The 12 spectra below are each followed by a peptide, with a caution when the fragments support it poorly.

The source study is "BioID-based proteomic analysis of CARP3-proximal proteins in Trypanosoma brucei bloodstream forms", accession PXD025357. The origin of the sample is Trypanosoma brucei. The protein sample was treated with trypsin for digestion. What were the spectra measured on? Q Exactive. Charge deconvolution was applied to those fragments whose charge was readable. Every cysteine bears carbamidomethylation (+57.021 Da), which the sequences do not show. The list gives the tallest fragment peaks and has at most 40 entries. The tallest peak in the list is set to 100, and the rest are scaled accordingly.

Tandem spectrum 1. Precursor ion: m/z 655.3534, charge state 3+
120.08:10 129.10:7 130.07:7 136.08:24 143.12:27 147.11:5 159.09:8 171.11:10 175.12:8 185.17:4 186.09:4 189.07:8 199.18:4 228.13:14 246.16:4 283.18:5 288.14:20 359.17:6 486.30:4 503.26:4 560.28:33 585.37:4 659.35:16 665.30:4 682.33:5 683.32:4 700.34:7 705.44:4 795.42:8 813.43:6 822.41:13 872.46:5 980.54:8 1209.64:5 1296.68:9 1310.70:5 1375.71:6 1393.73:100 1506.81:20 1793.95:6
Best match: AVGMVIPSTQGKLTGMAFR
Estimated confidence: 99%
Modified residues: none
Fragment annotation:
120.08,imm(F)
143.12,a2
171.11,b2
175.12,y1
186.09,int. QG
189.07,int. GM
228.13,b3
288.14,int. VGM
359.17,b4
682.33,y6
795.42,y7
813.43,b17-NH3++
980.54,y9
1209.64,y11
1296.68,y12
1375.71,y13-H2O
1393.73,y13
1506.81,y14
1793.95,y17

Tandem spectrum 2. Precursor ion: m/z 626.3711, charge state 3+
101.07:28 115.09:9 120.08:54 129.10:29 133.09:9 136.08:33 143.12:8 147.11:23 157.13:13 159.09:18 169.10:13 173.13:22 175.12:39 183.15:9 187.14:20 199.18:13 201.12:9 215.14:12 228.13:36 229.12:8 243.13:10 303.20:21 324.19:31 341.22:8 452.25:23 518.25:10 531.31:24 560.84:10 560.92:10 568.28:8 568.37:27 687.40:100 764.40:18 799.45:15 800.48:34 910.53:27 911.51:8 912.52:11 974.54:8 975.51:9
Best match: EILLSQPALLELEAPIK
Estimated confidence: 60%
Fragment annotation:
101.07,imm(Q)
129.10,y1-H2O
147.11,y1
215.14,a2
243.13,b2
799.45,y7

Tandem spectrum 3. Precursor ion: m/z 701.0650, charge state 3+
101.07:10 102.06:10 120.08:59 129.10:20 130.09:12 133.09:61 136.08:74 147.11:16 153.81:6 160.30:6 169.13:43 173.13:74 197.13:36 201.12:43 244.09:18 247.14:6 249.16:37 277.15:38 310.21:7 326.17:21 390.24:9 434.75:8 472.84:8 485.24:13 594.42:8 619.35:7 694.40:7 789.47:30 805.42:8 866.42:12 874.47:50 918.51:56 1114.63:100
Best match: YIILQNEIPVETTLDVLK
Estimated confidence: 90%
Modified residues: none
Protein's organism: Trypanosoma brucei
Fragment annotation:
101.07,imm(Q)
102.06,imm(E)
129.10,y1-H2O
130.09,y1-NH3
136.08,imm(Y)
147.11,y1
169.13,int. PV-CO
197.13,int. PV
244.09,int. NE
249.16,a2
277.15,b2
326.17,int. PVE
485.24,int. LQNE
789.47,y7
874.47,b7
918.51,y8
1114.63,y10

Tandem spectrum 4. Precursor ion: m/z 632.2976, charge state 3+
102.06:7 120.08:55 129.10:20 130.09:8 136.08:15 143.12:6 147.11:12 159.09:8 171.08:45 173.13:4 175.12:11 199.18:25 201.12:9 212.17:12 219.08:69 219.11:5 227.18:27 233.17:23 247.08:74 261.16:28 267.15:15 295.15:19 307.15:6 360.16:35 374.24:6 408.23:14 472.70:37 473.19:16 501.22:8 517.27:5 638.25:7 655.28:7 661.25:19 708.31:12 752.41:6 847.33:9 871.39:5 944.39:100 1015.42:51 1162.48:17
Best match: DMLILFFAPWCGHCK
Estimated confidence: 99%
Modified residues: only the fixed ones
Protein's organism: Trypanosoma brucei
Fragment annotation:
120.08,imm(F)
129.10,y1-H2O
130.09,y1-NH3
147.11,y1
159.09,imm(W)
199.18,int. LI-CO
219.08,a2
219.11,int. FA
227.18,int. LI
233.17,int. LF-CO
247.08,b2
261.16,int. LF
267.15,int. FF-CO
295.15,int. FF
307.15,y2
360.16,b3
374.24,int. ILF
408.23,int. LFF
472.70,y7++
501.22,y4
638.25,int. PWCGH
655.28,y10++
661.25,y5
847.33,y6
944.39,y7
1015.42,y8
1162.48,y9

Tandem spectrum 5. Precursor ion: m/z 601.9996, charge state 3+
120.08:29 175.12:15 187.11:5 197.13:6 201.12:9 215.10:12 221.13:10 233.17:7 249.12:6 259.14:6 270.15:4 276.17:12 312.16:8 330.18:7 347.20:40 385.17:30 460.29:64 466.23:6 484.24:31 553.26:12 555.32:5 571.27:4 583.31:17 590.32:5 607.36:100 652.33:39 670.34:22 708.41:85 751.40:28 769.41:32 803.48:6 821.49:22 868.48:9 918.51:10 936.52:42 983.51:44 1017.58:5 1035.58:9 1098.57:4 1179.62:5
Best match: VPTADVSVVDLTFIATR
Estimated confidence: 98%
Modified residues: none
Fragment annotation:
120.08,imm(F)
175.12,y1
187.11,int. VS
197.13,b2
215.10,int. DV
221.13,int. TF-CO
249.12,int. TF
259.14,y2-NH3
270.15,int. PTA
276.17,y2
330.18,y3-NH3
347.20,y3
385.17,int. PTAD
460.29,y4
466.23,b5-H2O
484.24,b5
555.32,a6
571.27,int. PTADVS
583.31,b6
607.36,y5
652.33,b7-H2O
670.34,b7
708.41,y6
751.40,b8-H2O
769.41,b8
803.48,y7-H2O
821.49,y7
868.48,b9
918.51,y8-H2O
936.52,y8
983.51,b10
1017.58,y9-H2O
1035.58,y9
1179.62,b12-H2O

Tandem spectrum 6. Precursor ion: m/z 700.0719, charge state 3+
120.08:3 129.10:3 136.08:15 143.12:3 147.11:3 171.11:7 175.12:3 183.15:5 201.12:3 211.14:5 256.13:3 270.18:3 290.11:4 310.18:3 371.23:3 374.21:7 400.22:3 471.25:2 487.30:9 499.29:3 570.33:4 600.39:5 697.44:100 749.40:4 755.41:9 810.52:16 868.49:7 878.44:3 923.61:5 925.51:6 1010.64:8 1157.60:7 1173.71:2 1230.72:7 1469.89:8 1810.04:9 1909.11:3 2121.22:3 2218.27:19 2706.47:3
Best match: VAVTGAAGQIGYSLLPLIAAGR
Estimated confidence: 99%
Modified residues: none
Protein's organism: Trypanosoma brucei
Fragment annotation:
136.08,imm(Y)
143.12,a2
171.11,b2
175.12,y1
183.15,int. LP-CO
201.12,int. VT
211.14,int. LP
270.18,b3
371.23,b4
374.21,y4
487.30,y5
499.29,b6
570.33,b7
600.39,y6
697.44,y7
755.41,b9
810.52,y8
868.49,b10
923.61,y9
925.51,b11
1010.64,y10
1157.60,b13-H2O
1173.71,y11
1230.72,y12

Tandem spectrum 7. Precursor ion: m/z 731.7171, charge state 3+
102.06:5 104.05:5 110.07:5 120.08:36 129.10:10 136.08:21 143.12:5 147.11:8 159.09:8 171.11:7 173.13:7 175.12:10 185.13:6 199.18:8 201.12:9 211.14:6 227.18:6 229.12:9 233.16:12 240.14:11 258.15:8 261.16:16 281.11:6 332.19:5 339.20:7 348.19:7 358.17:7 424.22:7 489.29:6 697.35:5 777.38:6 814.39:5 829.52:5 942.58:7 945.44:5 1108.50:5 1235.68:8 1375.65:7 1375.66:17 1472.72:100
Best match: LFYLALPPSVFMHACTGIR
Estimated confidence: 90%
Modified residues: only the fixed ones
Protein's organism: Trypanosoma brucei
Fragment annotation:
104.05,imm(M)
110.07,imm(H)
120.08,imm(F)
136.08,imm(Y)
143.12,int. GI-CO
171.11,int. GI
175.12,y1
185.13,int. LA
211.14,int. LP
233.16,a2
261.16,b2
348.19,int. YLA
424.22,b3
814.39,y7
945.44,y8
1375.66,y12
1472.72,y13

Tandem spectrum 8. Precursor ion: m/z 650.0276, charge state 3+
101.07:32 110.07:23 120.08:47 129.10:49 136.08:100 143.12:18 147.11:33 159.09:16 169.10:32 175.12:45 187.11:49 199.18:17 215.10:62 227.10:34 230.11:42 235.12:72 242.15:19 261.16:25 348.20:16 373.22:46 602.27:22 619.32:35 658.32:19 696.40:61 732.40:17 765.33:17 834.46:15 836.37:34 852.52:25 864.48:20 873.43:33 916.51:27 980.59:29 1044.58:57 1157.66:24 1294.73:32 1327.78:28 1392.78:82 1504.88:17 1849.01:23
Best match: VDTQLPHIQALLM[Oxidation]VPTR
Estimated confidence: 99%
Modified residues: oxidation on M13
Protein's organism: Trypanosoma brucei
Fragment annotation:
101.07,imm(Q)
110.07,imm(H)
175.12,y1
187.11,a2
215.10,b2
348.20,int. LPH
373.22,y3
619.32,y5
696.40,y12++
732.40,y6
916.51,y8
980.59,y9-CH4SO
1044.58,y9
1157.66,y10
1294.73,y11
1327.78,y12-CH4SO
1504.88,y13
1849.01,y16

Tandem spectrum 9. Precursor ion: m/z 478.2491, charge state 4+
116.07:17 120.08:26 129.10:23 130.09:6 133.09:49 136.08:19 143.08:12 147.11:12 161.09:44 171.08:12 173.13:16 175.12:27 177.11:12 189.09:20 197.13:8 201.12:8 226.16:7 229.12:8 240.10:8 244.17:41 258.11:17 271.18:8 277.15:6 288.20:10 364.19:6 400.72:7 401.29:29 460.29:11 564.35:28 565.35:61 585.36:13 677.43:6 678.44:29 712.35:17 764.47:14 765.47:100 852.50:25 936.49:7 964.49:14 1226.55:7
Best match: KDGKYPAGFM[Oxidation]DVVEIPK
Estimated confidence: 90%
Modified residues: oxidation on M10
Protein's organism: Trypanosoma brucei
Fragment annotation:
120.08,imm(F)
129.10,y1-H2O
130.09,y1-NH3
136.08,imm(Y)
147.11,y1
226.16,y2-H2O
244.17,y2
585.36,y5
936.49,a9
964.49,b9
1226.55,b11

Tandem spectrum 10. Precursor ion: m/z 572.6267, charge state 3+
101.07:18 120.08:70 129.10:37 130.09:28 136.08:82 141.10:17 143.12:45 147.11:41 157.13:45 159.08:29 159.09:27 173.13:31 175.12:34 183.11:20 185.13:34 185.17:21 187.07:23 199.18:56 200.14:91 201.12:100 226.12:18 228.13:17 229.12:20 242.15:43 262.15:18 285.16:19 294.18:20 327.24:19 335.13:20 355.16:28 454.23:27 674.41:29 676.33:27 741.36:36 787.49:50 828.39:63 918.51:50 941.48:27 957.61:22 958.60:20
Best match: DLYGNIVLSGGTTMFK
Estimated confidence: 90%
Modified residues: none
Fragment annotation:
120.08,imm(F)
129.10,y1-H2O
130.09,y1-NH3
136.08,imm(Y)
147.11,y1
201.12,a2
229.12,b2
285.16,int. GNI
294.18,y2
335.13,int. YGN
676.33,b6
741.36,y7
828.39,y8
941.48,y9

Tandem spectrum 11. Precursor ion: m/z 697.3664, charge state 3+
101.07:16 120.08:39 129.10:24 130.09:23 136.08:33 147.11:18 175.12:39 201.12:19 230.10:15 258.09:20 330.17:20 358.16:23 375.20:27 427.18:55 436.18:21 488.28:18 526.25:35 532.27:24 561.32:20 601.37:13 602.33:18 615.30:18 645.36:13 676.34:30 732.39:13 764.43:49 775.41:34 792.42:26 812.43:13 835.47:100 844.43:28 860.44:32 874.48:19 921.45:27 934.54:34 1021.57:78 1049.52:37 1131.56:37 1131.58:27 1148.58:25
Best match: VVLQDFTGVPCVVDLAAMR
Estimated confidence: 90%
Modified residues: only the fixed ones
Protein's organism: Trypanosoma brucei
Fragment annotation:
101.07,imm(Q)
120.08,imm(F)
175.12,y1
330.17,y6-NH3++
561.32,y5
676.34,y6
775.41,y7
860.44,b8
874.48,y8
1131.56,y10

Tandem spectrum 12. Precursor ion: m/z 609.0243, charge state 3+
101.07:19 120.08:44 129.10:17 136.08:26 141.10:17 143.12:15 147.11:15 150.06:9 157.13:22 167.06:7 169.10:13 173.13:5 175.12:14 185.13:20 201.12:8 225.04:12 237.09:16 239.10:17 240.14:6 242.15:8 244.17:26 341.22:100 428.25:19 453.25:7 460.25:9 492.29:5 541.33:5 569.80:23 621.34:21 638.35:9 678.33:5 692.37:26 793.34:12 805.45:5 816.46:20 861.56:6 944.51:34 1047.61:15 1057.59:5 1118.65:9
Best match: IANATIALIQFQLSPPK
Estimated confidence: 99%
Modified residues: none
Protein's organism: Trypanosoma brucei
Fragment annotation:
101.07,imm(Q)
120.08,imm(F)
129.10,y1-H2O
147.11,y1
157.13,a2
173.13,int. LS-CO
185.13,b2
201.12,int. LS
242.15,int. IQ
244.17,y2
341.22,y3
428.25,y4
453.25,b5-H2O
541.33,y5
638.35,b7-NH3
816.46,y7
944.51,y8
1057.59,y9